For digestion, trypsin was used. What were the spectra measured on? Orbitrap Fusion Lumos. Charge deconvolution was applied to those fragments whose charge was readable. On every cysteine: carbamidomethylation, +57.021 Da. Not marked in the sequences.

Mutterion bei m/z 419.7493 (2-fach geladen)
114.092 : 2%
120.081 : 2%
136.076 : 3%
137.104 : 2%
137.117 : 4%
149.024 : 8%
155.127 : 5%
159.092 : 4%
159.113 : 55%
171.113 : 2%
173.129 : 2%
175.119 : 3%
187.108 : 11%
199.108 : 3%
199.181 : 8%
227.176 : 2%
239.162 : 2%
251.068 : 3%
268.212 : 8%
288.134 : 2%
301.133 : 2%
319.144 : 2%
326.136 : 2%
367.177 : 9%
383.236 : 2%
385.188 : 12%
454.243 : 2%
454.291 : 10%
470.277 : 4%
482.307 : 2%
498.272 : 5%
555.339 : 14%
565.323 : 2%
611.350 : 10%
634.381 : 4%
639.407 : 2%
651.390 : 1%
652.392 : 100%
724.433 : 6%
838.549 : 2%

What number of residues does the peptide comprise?
7 amino acid residues.

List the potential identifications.
1. SVPTWLK[Label:13C(6)15N(2)] - confident

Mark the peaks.
137.117 is y1-18 | 155.127 is y1 | 159.092 is imm. W | 159.113 is a2 | 171.113 is int PT-28 | 187.108 is b2 | 199.108 is int PT | 268.212 is y2 | 288.134 is int TW | 367.177 is int PTW-18 | 385.188 is int PTW | 454.291 is y3 | 498.272 is int PTWL | 555.339 is y4 | 634.381 is y5-18 | 652.392 is y5